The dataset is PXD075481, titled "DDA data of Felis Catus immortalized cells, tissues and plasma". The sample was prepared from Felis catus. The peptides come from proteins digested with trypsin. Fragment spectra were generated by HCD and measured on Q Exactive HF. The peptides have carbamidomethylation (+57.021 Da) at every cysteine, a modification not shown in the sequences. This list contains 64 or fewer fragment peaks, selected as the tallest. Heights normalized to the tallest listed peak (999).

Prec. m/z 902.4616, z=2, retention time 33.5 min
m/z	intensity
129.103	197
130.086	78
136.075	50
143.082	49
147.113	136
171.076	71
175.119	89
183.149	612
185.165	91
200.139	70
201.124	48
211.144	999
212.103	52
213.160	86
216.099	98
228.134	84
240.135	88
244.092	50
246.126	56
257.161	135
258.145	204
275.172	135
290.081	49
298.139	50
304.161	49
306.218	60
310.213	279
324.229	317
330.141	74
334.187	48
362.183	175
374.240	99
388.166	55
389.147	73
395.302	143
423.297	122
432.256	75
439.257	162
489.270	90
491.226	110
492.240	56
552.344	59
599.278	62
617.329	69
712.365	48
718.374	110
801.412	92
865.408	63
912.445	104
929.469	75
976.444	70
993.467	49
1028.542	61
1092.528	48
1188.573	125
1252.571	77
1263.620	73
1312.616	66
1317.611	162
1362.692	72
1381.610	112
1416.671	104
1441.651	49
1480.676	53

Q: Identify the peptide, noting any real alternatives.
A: LPLVECVQM[+15.9949]TQDVQK, 0.99

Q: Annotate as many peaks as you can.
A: 129.103 = y1-H2O, 130.086 = y1-NH3, 147.113 = y1, 183.149 = a2, 185.165 = internal LV-CO, 200.139 = internal VQ-CO, 211.144 = b2, 213.160 = internal LV, 216.099 = internal QD-CO, 228.134 = internal VQ, 244.092 = internal QD, 257.161 = y2-H2O, 258.145 = y2-NH3, 275.172 = y2, 290.081 = internal EC, 306.218 = b3-H2O, 310.213 = internal PLV, 324.229 = b3, 374.240 = y3, 388.166 = internal CVQ, 389.147 = internal VEC, 395.302 = a4, 423.297 = b4, 439.257 = internal PLVE, 489.270 = y4, 552.344 = b5, 617.329 = y5, 712.365 = b6, 718.374 = y6, 801.412 = y7-CH4SO, 865.408 = y7, 929.469 = y8-CH4SO, 976.444 = y8-NH3, 993.467 = y8, 1028.542 = y9-CH4SO, 1092.528 = y9, 1188.573 = y10-CH4SO, 1252.571 = y10, 1317.611 = y11-CH4SO, 1381.610 = y11, 1416.671 = y12-CH4SO, 1480.676 = y12

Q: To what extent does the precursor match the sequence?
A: Calculation gives m/z 902.4526, hence an error of +10.0 ppm.

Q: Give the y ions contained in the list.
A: y1, y2, y3, y4, y5, y6, y7, y8, y9, y10, y11 and y12.

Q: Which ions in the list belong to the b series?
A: b2, b3, b4, b5 and b6.